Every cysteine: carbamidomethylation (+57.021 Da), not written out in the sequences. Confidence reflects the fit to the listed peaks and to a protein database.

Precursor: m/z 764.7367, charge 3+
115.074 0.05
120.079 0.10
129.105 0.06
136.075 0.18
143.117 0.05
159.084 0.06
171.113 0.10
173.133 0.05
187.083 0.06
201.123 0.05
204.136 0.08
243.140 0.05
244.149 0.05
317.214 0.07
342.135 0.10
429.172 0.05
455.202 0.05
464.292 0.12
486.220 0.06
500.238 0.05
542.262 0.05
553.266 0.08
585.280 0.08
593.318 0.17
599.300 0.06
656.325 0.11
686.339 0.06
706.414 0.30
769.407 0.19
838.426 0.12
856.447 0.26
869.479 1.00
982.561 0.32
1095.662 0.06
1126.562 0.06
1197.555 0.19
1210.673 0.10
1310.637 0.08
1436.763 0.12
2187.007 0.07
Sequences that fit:
  AVVGEEALSPEDLLYLEFLGK 99%
Modifications: none; Monoisotopic mass: 2291.1937 Da; Intensity explained: 83%; Cleavages seen: 14 of 20; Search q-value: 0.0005; Organism: Ornithodoros moubata; Measured neutral mass: 2291.188 Da; Order not fixed by the main ion series: A1-V2, V3-E6, P10-E11, G20-K21
Annotated peaks: 120.08 (imm F), 129.11 (y1-H2O), 136.08 (imm Y), 143.12 (a2), 171.11 (b2), 201.12 (int. LS), 204.14 (y2), 317.21 (y3), 342.14 (int. PED), 464.29 (y4), 553.27 (int. YLEF), 585.28 (b6), 593.32 (y5), 656.33 (b7), 706.41 (y6), 769.41 (b8), 838.43 (b9-H2O), 856.45 (b9), 869.48 (y7), 982.56 (y8), 1095.66 (y9), 1197.56 (b12), 1210.67 (y10), 1310.64 (b13), 1436.76 (y12)

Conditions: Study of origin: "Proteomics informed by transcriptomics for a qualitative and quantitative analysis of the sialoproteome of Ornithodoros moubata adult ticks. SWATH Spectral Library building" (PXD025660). Organism(s): Ornithodoros moubata. Experimental condition: material: saliva; time: adult, newly moulted, 4 months old; treatment: pilocarpine-stimulated salivation. The protein sample was treated with trypsin for digestion. Data acquired on TripleTOF 6600.